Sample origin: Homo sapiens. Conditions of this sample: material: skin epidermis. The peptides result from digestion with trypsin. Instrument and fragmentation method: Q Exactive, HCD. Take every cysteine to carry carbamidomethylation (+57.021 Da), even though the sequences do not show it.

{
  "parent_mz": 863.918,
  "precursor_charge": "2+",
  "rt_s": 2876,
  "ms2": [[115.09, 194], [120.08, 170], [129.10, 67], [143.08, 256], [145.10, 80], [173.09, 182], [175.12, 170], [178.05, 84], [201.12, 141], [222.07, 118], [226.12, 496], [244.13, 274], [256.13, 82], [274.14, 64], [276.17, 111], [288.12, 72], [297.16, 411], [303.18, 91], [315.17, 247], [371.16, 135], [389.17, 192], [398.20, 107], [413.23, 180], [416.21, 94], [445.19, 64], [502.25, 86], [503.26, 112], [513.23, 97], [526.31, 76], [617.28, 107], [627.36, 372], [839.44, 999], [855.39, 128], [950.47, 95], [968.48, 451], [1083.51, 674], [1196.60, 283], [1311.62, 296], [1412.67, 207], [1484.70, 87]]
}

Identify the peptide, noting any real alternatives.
{"[+43.0058]-VTATDLDEPDTLHTR": 0.90}

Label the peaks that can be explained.
- y(1), 175.12
- y(2), 276.17
- y(3), 413.23
- y(4), 526.31
- y(5), 627.36
- y(7), 839.44
- y(8), 968.48
- y(9), 1083.51
- y(10), 1196.60
- y(11), 1311.62
- y(12), 1412.67
- b(1), 143.08
- b(2), 244.13
- b(3), 315.17
- b(4), 416.21
- y(8)-H2O, 950.47
- b(2)-H2O, 226.12
- b(3)-H2O, 297.16
- b(4)-H2O, 398.20
- b(5)-H2O, 513.23
- a(1), 115.09
- int TA-CO, 145.10
- int TA, 173.09
- int TAT-H2O, 256.13
- int TAT, 274.14
- int ATD, 288.12
- int TATD, 389.17
- int TDLD, 445.19